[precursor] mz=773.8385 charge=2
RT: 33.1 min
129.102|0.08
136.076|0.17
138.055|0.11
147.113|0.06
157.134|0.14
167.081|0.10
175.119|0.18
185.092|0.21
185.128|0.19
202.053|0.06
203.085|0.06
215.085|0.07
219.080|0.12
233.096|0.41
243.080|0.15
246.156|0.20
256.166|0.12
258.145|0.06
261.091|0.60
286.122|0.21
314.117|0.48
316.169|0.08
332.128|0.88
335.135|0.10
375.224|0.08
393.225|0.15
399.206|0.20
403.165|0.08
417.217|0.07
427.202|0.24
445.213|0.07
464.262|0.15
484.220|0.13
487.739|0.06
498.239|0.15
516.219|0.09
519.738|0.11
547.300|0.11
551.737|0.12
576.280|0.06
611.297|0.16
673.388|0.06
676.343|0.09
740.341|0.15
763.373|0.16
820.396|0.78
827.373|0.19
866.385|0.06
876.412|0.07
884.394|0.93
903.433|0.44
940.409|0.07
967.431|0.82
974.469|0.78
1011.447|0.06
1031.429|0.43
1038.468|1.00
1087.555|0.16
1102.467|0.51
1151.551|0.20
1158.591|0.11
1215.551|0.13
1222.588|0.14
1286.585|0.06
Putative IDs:
#1 EMALAM(ox)GSEM(ox)AFAR, probability 99%
Modified residues: oxidation on M6 and oxidation on M10
Molecular formula: C63H103N17O22S3
Calculated mass: 1545.6626 Da
Precursor error: -0.1 ppm
Share of listed intensity explained: 76%
Backbone bonds with an ion: 12 of 13
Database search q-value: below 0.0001
Precursor neutral mass: 1545.662 Da
Residues whose order the peaks leave open: E1-M2
Peak annotations:
157.13: internal AL-CO
175.12: y1
185.13: internal AL
203.09: internal MA
219.08: internal AM(ox)
233.10: a2
243.08: b2-H2O
246.16: y2
256.17: internal ALA
261.09: b2
314.12: b3-H2O
316.17: internal MAL
332.13: b3
393.23: y3
417.22: a4
427.20: b4-H2O
445.21: b4
464.26: y4
484.22: y9-CH4SO^2
498.24: b5-H2O
516.22: y9^2
519.74: y10-CH4SO^2
547.30: y5-CH4SO
551.74: y10^2
611.30: y5
676.34: y6-CH4SO
740.34: y6
763.37: y7-CH4SO
820.40: y8-CH4SO
827.37: y7
866.39: y8-H2O
884.39: y8
967.43: y9-CH4SO
1031.43: y9
1038.47: y10-CH4SO
1102.47: y10
1151.55: y11-CH4SO
1215.55: y11
1222.59: y12-CH4SO
1286.59: y12

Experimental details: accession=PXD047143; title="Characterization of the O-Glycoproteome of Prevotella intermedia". Derived from Prevotella intermedia ATCC 25611 = DSM 20706. Prevotella intermedia was fractionated into membrane, soluble, detergent-extracted inner membrane and outer membrane vesicle samples to characterise its O-glycoproteome. Some membrane and vesicle samples were partially deglycosylated with trifluoromethanesulfonic acid. Proteins were separated by SDS-PAGE into 12 gel segments, digested and analysed by LC-MS/MS. Proteins were proteolysed with trypsin. Instrument for these spectra: Orbitrap Fusion Lumos.